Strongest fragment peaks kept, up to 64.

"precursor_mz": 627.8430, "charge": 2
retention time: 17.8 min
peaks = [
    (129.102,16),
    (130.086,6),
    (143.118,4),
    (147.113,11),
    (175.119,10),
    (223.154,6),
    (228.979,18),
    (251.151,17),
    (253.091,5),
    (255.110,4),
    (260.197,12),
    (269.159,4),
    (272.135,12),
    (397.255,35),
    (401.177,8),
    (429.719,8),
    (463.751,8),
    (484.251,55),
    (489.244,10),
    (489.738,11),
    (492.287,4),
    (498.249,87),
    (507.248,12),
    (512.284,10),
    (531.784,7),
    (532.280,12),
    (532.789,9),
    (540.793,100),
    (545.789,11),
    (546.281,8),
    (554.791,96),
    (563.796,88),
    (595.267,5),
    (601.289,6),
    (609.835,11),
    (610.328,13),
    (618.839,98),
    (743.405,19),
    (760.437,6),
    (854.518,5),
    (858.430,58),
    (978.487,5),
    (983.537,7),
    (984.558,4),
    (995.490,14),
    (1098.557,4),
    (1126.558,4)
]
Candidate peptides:
#1 RDESLK[Methyl]DHLK | 90%
PTMs: methylation on K6; Molecular formula: C53H91N17O18; Error: -1.1 ppm; Intensity explained: 70%; Precursor neutral mass: 1253.671 Da; Order not shown by the fragments: R1-D2, S4-L5
Explained peaks: 129.102 is y1-H2O, 130.086 is y1-NH3, 147.113 is y1, 223.154 is internal HL-CO, 251.151 is internal HL, 253.091 is internal DH, 255.110 is b2-NH3, 260.197 is y2, 272.135 is b2, 397.255 is y3, 401.177 is b3, 429.719 is b7++, 489.244 is b8-H2O++, 489.738 is b8-NH3++, 498.249 is b8++, 512.284 is y4, 540.793 is y9-H2O++, 545.789 is b9-H2O++, 546.281 is b9-NH3++, 554.791 is b9++, 601.289 is b5, 618.839 is parent-H2O++, 743.405 is b6, 854.518 is y7, 858.430 is b7, 995.490 is b8

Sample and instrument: Proteins were subjected to digestion with trypsin. Instrument = Orbitrap Exploris 480; fragmentation = HCD.